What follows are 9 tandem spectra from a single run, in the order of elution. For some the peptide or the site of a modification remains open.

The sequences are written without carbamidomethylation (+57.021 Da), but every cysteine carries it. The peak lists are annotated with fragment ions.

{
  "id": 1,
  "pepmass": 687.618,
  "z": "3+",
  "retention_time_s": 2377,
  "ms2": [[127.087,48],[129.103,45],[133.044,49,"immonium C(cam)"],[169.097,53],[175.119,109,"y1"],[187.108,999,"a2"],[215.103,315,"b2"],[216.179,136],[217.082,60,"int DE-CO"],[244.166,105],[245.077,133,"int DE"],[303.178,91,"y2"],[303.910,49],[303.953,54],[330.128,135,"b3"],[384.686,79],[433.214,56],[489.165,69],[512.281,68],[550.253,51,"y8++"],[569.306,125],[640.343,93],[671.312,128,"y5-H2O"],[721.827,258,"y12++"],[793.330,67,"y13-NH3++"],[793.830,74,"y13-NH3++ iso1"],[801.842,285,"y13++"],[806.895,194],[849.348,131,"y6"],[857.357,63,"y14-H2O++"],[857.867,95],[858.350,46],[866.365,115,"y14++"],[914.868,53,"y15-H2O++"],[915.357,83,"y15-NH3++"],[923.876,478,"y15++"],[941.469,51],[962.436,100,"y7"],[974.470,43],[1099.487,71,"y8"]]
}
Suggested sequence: DVDECAGNTHLCQEEQR (confident)
Mods: only the fixed ones; Species: Mus musculus; Residues whose order the peaks leave open: D1-V2, A6-T9, C12-E15

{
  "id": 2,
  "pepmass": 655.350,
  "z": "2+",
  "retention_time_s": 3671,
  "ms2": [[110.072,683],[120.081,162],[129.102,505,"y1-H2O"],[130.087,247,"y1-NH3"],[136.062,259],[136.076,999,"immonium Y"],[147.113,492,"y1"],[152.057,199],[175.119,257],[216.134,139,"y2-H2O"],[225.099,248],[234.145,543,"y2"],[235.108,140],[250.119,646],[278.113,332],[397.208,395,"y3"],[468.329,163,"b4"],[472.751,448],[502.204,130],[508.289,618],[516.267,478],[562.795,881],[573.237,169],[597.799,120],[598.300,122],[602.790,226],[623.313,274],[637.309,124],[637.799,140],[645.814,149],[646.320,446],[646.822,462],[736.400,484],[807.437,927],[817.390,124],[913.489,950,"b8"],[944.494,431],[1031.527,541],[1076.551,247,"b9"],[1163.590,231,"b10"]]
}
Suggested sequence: RVVLWGSDYSK (fairly confident)
Mods: none; Species: Mus musculus; Residues whose order the peaks leave open: R1-L4, W5-D8
Probable co-eluting peptide: NYSHALDGLYR [z=2] - y1 175.119, b2 278.113, b4 502.204, y4 508.289, y5 623.313, y6 736.400, y7 807.437, y8 944.494, y9 1031.527

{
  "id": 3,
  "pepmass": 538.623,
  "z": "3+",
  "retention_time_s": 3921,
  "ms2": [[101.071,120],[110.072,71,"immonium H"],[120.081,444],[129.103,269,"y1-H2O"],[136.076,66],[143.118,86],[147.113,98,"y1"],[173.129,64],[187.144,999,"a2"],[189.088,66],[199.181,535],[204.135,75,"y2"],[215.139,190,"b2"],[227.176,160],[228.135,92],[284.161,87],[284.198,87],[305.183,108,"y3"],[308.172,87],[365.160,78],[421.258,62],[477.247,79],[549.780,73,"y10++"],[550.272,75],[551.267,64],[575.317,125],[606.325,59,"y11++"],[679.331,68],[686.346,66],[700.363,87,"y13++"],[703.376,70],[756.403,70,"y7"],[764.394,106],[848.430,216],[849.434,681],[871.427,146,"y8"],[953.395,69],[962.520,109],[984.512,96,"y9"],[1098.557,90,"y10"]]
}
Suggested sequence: TITSLNLDSNHITGK (confident)
Mods: none; Species: Mus musculus; Residues whose order the peaks leave open: T1-I2, T3-S4, S9-I12
Probable co-eluting peptide: GHILVDEFQNTNVK [z=3] - b3 308.172, b4 421.258, y5 575.317, y6 703.376, b7 764.394

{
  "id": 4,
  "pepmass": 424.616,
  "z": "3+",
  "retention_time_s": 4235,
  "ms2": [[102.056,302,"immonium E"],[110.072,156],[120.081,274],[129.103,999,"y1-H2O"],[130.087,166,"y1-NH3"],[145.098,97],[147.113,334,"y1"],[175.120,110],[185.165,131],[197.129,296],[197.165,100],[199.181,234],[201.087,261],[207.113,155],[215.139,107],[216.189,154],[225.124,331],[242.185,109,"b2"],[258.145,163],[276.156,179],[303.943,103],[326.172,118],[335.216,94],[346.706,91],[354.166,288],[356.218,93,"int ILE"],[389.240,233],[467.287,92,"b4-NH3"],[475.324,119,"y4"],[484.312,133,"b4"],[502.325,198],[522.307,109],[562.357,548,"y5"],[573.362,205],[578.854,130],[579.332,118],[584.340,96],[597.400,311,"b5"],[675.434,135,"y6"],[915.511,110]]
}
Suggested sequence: KILEIISSLKK (confident)
Mods: none; Species: Mus musculus; Residues whose order the peaks leave open: K1-I2, L3-E4, S8-K10

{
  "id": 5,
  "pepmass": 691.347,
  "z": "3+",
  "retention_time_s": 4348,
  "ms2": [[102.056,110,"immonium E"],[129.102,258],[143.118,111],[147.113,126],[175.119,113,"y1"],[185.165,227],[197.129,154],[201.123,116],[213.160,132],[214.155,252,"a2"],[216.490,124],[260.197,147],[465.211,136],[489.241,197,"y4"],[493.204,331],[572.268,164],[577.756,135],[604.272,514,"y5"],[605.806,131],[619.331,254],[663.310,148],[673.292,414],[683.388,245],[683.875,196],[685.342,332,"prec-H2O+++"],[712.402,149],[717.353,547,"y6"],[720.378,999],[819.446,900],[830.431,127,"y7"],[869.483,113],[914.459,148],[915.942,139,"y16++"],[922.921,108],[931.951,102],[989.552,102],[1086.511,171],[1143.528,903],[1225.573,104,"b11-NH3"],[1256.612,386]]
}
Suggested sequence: QIENTLKEGNDILDEANR (fairly confident)
Mods: none; Species: Mus musculus; Residues whose order the peaks leave open: Q1-I2, E3-D11, E15-N17

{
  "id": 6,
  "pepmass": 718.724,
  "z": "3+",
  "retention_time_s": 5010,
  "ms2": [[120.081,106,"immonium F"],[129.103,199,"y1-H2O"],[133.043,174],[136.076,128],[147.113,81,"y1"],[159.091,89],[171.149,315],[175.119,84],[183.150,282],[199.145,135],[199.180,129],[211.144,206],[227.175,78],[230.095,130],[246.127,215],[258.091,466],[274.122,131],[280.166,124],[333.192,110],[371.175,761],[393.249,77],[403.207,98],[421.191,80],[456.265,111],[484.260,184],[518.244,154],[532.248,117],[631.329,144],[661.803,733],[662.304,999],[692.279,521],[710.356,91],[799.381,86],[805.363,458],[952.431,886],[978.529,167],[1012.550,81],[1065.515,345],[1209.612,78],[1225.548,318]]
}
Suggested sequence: LHDKGVLLGIDDLQTNQFK (tentative)
Probable co-eluting peptide: LPCIFICENNR [z=2] - y1 175.119, b2 211.144, b3 371.175, y3 403.207, b4 484.260, y4 532.248, b5 631.329, y5 692.279, y6 805.363, y7 952.431, y8 1065.515, y9 1225.548

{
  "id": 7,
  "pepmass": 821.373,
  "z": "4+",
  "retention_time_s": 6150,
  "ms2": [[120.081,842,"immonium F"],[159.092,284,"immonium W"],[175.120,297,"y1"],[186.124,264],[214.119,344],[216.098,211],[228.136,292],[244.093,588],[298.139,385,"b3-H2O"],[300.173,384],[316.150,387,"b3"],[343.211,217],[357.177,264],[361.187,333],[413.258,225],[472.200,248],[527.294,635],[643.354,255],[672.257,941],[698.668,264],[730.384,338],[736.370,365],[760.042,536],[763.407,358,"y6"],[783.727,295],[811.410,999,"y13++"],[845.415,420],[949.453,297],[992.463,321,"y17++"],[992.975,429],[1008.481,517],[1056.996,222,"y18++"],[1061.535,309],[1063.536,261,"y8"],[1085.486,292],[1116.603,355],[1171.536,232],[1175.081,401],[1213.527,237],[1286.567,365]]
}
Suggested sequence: VSEVFDCWFESGSMPYAQVHYPFESKR (fairly confident)
Mods: only the fixed ones; Species: Mus musculus; Residues whose order the peaks leave open: V1-E3, V4-F9, S11-M14, P15-V19, H20-Y21, P22-K26

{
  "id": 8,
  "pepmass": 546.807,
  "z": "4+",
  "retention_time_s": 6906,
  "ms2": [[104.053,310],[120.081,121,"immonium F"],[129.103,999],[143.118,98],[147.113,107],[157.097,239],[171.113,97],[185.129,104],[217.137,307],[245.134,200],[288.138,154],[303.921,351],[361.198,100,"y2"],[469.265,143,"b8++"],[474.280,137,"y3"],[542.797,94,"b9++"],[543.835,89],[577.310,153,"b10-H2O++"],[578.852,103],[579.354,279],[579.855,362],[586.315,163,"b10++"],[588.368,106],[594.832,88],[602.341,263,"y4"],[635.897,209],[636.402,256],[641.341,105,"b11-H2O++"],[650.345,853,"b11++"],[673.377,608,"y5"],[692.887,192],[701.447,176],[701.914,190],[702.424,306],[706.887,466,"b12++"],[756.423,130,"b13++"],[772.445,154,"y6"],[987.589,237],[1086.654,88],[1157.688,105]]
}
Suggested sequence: RPGLRDELFSQLVAQLWR (confident)
Mods: none; Species: Mus musculus; Residues whose order the peaks leave open: R1-L8, W17-R18

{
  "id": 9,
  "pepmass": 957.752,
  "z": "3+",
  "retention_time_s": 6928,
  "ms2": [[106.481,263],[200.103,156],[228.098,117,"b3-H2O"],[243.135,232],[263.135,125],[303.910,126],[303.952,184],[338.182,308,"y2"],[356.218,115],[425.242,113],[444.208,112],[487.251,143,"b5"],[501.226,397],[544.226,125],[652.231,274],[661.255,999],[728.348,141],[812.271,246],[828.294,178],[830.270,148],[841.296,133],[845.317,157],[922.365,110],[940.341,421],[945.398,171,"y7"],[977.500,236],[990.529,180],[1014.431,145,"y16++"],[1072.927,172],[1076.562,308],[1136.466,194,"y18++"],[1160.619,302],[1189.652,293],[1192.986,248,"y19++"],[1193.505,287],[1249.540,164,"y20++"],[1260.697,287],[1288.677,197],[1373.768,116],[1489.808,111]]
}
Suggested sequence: SSAQLLEDWGMEDIDHVFSEEDYR (fairly confident)
Mods: none; Species: Mus musculus; Residues whose order the peaks leave open: S1-Q4, E7-D8, W9-V17, F18-D22, Y23-R24

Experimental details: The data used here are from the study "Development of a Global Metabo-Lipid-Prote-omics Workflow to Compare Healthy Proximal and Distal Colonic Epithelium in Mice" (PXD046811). Sampled organism(s): Mus musculus. Sample details: genotype: wild type; health: healthy. Cleaved with trypsin. The spectra come from Q Exactive HF-X, and fragmentation was by HCD.